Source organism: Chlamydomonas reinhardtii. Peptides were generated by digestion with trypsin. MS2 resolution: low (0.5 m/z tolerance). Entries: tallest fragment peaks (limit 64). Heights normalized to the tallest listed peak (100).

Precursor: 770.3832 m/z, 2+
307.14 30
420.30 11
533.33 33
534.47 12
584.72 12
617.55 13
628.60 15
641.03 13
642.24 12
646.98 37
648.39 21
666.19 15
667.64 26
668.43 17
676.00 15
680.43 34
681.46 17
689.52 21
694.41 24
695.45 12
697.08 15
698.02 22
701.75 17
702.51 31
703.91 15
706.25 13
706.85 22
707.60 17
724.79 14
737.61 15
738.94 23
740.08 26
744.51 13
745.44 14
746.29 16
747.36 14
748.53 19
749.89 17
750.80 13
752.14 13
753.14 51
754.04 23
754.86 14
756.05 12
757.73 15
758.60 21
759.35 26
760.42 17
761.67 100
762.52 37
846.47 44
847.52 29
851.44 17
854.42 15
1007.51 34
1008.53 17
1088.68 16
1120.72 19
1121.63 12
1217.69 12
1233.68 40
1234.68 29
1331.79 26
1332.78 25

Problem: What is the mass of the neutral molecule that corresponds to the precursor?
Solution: Take the m/z, subtract 1.00728, multiply what remains by 2, and you get 1538.752 Da.

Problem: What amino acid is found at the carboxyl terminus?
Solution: K, lysine.

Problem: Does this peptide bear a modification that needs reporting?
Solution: Yes, the peptide bears carbamidomethylation on C12.

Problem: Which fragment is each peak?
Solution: y2+ at 307.14; y3+ at 420.30; y4+ at 533.33; y4+ iso1 at 534.47; b11++ at 617.55; y5+ at 648.39; b6+ at 694.41; b6+ iso1 at 695.45; precursor-H2O++ at 761.67; y7+ at 846.47; y7+ iso1 at 847.52; b9+ at 1007.51; b9+ iso1 at 1008.53; y9+ at 1088.68; b10+ at 1120.72; b10+ iso1 at 1121.63; y10+ at 1217.69; b11+ at 1233.68; b11+ iso1 at 1234.68; y11+ at 1331.79; y11+ iso1 at 1332.78

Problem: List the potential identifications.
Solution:
- HANENKPTDIIC(+57.02)K, probability 0.99